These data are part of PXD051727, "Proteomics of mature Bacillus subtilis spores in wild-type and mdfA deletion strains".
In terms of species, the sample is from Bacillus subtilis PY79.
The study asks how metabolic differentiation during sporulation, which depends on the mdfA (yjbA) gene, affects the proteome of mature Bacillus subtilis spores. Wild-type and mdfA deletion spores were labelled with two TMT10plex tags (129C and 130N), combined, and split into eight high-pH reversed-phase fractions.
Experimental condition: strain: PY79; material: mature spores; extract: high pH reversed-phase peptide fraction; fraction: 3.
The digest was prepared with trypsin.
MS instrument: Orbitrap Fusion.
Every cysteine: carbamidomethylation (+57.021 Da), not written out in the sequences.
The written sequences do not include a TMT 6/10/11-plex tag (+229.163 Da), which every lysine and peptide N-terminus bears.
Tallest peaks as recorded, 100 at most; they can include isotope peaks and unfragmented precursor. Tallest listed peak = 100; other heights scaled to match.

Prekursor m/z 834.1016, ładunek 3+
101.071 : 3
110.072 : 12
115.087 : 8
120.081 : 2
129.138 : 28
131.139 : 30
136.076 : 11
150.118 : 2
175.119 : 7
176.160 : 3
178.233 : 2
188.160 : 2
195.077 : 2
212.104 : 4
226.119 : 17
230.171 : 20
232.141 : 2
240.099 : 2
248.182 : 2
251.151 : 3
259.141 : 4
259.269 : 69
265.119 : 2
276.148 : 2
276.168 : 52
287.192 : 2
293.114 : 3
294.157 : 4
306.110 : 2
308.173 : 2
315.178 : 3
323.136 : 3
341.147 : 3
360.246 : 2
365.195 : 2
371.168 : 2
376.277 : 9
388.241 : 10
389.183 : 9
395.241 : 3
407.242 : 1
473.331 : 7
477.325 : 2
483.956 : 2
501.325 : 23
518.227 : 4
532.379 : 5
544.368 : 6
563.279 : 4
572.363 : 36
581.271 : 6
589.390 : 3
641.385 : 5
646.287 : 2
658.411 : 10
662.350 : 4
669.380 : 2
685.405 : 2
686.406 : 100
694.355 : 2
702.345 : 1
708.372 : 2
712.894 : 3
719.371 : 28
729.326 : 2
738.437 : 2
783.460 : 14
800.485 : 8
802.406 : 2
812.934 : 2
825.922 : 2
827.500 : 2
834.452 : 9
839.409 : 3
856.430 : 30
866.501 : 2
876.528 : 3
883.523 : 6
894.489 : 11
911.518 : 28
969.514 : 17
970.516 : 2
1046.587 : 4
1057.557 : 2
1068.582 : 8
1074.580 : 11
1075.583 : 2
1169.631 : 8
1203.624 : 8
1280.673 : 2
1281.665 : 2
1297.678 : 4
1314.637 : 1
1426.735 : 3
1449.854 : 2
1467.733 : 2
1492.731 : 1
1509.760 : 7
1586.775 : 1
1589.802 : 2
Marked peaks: [(101.071, "imm Q"), (110.072, "imm H"), (129.138, "tag reporter"), (131.139, "tag reporter"), (136.076, "imm Y"), (175.119, "y1"), (212.104, "internal NP"), (226.119, "internal PQ"), (230.171, "cleaved tag"), (251.151, "internal IH"), (259.141, "y2-NH3"), (265.119, "internal YE-CO"), (276.168, "y2"), (287.192, "b1"), (293.114, "internal YE"), (294.157, "internal HGV"), (308.173, "internal IHG"), (360.246, "a2"), (365.195, "internal HGVA"), (388.241, "b2"), (389.183, "internal PQY"), (407.242, "internal VIHG"), (473.331, "a3"), (501.325, "b3"), (518.227, "internal PQYE"), (544.368, "a4"), (563.279, "y5"), (572.363, "b4"), (646.287, "internal PQYEQ"), (658.411, "a5"), (662.350, "y6"), (669.380, "b5-NH3"), (686.406, "b5"), (702.345, "y7-NH3"), (719.371, "y7"), (783.460, "b6"), (839.409, "y8-NH3"), (856.430, "y8"), (883.523, "a7"), (894.489, "b7-NH3"), (911.518, "b7"), (969.514, "y9"), (970.516, "y9 13C"), (1046.587, "a8"), (1057.557, "b8-NH3"), (1068.582, "y10"), (1074.580, "b8"), (1075.583, "b8 13C"), (1169.631, "y11"), (1203.624, "b9"), (1280.673, "y12-NH3"), (1297.678, "y12"), (1426.735, "y13"), (1589.802, "y14")]
Peptide: GTLANPQYEQTVIHGVATDTR 99%
Formula: C105[13C]4H175N30[15N]O36 | Calculated monoisotopic mass: 2499.2921 Da | Mass error: -3.6 ppm | Share of listed intensity explained: 75% | Bonds covered: 18 of 20 | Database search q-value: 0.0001 | Protein match: UDP-N-acetylmuramoyl-tripeptide--D-alanyl-D-alanine ligase (murF, P96613) | Measured neutral mass: 2499.283 Da